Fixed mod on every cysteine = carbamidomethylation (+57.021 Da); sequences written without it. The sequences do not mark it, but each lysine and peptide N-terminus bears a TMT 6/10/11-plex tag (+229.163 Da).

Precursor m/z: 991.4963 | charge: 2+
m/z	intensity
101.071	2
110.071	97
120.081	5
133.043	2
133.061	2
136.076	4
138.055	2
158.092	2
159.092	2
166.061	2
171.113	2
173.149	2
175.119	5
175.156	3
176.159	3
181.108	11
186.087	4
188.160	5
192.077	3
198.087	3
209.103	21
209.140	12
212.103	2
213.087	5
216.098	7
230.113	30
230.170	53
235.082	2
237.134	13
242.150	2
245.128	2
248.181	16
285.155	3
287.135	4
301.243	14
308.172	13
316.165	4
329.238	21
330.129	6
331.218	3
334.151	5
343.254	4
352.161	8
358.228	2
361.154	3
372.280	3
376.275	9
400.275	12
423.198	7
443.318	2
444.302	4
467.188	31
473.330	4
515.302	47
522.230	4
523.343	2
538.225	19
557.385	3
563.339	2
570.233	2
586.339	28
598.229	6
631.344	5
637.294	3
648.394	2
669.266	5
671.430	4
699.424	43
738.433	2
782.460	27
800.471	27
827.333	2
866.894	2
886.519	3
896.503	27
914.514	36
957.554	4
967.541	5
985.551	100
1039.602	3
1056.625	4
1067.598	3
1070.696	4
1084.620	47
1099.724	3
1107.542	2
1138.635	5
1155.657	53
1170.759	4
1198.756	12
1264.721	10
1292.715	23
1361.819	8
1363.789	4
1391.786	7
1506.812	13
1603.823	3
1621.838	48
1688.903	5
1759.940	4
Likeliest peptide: VADALTNAVAHVDDMPN [secure]
Mods: only the fixed ones | Chemical formula: C81[13C]4H137N22[15N]O29S | Theoretical neutral mass: 1980.9778 Da | Error: +0.1 ppm | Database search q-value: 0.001 | Taxon: Homo sapiens | Precursor neutral mass: 1980.978 Da | Termini: one end was not made by the enzyme | Residues the ladder does not order: none
Fragment matches: 985.551 b8; 110.071 immonium H; 1155.657 b10; 230.170 cleaved tag; 1621.838 b14; 515.302 b3; 1084.620 b9; 699.424 b5; 914.514 b7; 467.188 int. HVDD; 230.113 y2; 586.339 b4; 782.460 b6-H2O; 896.503 b7-H2O; 800.471 b6; 1292.715 b11; 329.238 b1; 209.103 int. AH; 301.243 a1; 1506.812 b13; 308.172 int. VAH; 237.134 int. HV; 400.275 b2; 209.140 int. HV-CO; 181.108 int. AH-CO; 1264.721 a11; 352.161 int. HVD; 423.198 int. AHVD; 1391.786 b12; 216.098 int. TN; 330.129 int. VDD; 1138.635 b10-NH3; 213.087 y2-NH3; 967.541 b8-H2O; 957.554 a8; 1056.625 a9; 671.430 a5; 186.087 int. NA; 1363.789 a12; 287.135 int. TNA; 1603.823 b14-H2O; 1067.598 b9-NH3; 285.155 int. NAV; 198.087 int. TN-H2O; 372.280 a2; 361.154 y3; 886.519 a7; 827.333 y7; 212.103 y2-H2O; 171.113 int. AV; 158.092 int. NA-CO; 133.061 y1; 242.150 int. AVA

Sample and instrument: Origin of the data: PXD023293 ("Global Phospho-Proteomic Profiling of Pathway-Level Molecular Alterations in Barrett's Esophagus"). Taxonomy: Homo sapiens. Digest: trypsin. The mass spectrometer used for acquisition was Q Exactive HF-X. Multiply charged fragments may be listed at their singly charged m/z, since the data were charge-deconvoluted.